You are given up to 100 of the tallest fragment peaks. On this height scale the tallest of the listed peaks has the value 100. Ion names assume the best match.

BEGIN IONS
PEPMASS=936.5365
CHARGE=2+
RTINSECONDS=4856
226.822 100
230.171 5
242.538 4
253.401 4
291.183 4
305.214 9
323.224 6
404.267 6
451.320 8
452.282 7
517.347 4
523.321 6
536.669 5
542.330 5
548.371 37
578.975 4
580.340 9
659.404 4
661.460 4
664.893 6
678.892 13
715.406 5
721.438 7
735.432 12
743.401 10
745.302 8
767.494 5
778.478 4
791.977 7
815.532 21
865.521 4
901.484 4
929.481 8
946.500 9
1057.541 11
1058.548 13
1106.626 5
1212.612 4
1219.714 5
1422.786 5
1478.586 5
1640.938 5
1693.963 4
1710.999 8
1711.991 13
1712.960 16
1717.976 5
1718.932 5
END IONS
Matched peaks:
ion	m/z
y1 +K[TMTpro]	451.320
y2 +P	548.371
y3 +L	661.460
y5 +PG	815.532
b1 +[TMTpro]-F	452.282
b2 +A	523.321
b3 +G	580.340
b4 +Y	743.401
b5 +W	929.481
b6 +Q	1057.541
a4	715.406
a5	901.484
intact tag	305.214
b6 M+1	1058.548
Candidate: [TMTpro]-FAGYWQPGLPK[TMTpro] 99%
Modifications: a TMTpro tag on the N-terminus and a TMTpro tag on K11
Cleavages seen: 9 of 10
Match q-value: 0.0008
Observed mass: 1871.058 Da

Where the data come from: Peptides were generated by digestion with trypsin. The spectra were recorded on Orbitrap Fusion Lumos.